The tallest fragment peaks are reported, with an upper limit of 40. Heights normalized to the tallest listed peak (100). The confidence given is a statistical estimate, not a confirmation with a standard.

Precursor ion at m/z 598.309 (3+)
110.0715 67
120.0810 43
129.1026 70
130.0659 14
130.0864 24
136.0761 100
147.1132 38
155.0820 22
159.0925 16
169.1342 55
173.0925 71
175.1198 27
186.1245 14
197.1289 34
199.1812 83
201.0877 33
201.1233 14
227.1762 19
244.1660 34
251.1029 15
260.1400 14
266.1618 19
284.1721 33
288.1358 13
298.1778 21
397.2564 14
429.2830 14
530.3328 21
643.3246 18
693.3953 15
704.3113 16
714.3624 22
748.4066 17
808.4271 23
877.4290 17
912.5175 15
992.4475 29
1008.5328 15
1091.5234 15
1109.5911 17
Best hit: AEPVTWTSLDYTGKPK
Probability correct: 99%
Chemical formula: C82H125N19O26
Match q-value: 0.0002
Precursor neutral mass: 1791.905 Da
Fragment assignments:
ion	m/z
y1-H2O	129.1026
y1-NH3	130.0864
Imm-Y	136.0761
y1	147.1132
Imm-W	159.0925
a2	173.0925
b2	201.0877
y2	244.1660
internal PVT	298.1778
y4	429.2830
y5	530.3328
y6	693.3953
y13^2	748.4066
y7	808.4271
y9	1008.5328
y10	1109.5911

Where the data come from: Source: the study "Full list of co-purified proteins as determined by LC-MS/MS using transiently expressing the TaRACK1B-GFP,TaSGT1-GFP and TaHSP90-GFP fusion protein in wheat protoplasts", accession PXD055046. Biological source: Triticum aestivum. Experimental condition: material: protoplasts; genotype: transient expression of TaSGT1-GFP; treatment: bait TaSGT1-GFP; time: 16 h after transfection; extract: immunoprecipitation eluate. Digestion: trypsin. The peptide ions were fragmented by HCD.